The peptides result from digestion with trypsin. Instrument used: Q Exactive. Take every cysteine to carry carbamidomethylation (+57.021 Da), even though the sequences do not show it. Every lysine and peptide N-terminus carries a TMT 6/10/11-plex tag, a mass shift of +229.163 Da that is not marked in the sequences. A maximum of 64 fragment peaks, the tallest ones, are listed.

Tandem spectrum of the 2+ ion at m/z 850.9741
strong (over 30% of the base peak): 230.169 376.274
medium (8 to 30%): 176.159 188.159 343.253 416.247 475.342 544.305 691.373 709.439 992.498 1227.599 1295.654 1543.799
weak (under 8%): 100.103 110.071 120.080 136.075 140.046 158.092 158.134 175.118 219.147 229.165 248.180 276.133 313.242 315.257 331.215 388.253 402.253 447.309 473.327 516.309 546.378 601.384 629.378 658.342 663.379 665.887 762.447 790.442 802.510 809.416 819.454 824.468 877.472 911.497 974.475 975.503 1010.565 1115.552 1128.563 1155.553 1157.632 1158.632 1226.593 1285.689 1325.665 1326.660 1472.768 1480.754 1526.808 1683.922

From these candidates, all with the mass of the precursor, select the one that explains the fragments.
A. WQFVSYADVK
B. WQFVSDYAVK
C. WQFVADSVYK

Answer: B, WQFVSDYAVK. How many b and y ions does each candidate match? 14 for A, 18 for B and 10 for C.

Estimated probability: 99%
Peak identities: 120.080 (immonium F); 136.075 (immonium Y); 230.169 (intact tag); 376.274 (y1); 388.253 (a1); 416.247 (b1); 475.342 (y2); 516.309 (a2); 544.305 (b2); 546.378 (y3); 663.379 (a3); 691.373 (b3); 709.439 (y4); 762.447 (a4); 790.442 (b4); 824.468 (y5); 877.472 (b5); 911.497 (y6); 992.498 (b6); 1010.565 (y7); 1155.553 (b7); 1157.632 (y8); 1226.593 (b8); 1285.689 (y9); 1325.665 (b9)